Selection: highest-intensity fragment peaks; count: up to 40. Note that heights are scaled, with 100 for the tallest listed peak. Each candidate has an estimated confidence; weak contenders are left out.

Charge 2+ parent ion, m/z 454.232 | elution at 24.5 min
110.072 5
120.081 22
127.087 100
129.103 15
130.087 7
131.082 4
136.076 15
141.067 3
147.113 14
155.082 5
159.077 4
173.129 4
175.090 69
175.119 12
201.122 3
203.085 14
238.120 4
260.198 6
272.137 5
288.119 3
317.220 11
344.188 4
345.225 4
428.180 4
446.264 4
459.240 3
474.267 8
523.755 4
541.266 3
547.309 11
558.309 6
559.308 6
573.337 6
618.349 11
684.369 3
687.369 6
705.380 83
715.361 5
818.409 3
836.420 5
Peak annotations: y1 147.11, y2 260.20, y3 317.22, y4 446.26, y5 547.31, y6 618.35, y7 705.38, y8 836.42, b2 203.09, y1-H2O 129.10, y1-NH3 130.09, y7-H2O 687.37, y7-H2O 2+ 344.19, y8-H2O 818.41, a2 175.09, int. SA-CO 131.08, int. SA-H2O 141.07, int. SA 159.08, int. TEG 288.12
Possible identities:
1. AMSATEGLK 0.99
Mods: none | From protein: ATP synthase subunit beta, chloroplastic (atpB, P19366) | Location: 78-86 | Species: Arabidopsis thaliana | Neutral mass: 906.449 Da | Order taken from the database: none

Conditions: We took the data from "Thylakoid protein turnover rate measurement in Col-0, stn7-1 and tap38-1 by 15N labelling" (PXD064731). Source organism: Arabidopsis thaliana. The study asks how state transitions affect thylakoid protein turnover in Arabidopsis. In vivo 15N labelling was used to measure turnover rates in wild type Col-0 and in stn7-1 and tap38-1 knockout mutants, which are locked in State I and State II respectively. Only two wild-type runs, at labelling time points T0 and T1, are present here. Conditions of this sample: strain: Col-0; genotype: wild type; treatment: 15N metabolic labelling. Digestion was done with trypsin. The measurements used Orbitrap Exploris 240 as the mass spectrometer and HCD for fragmentation.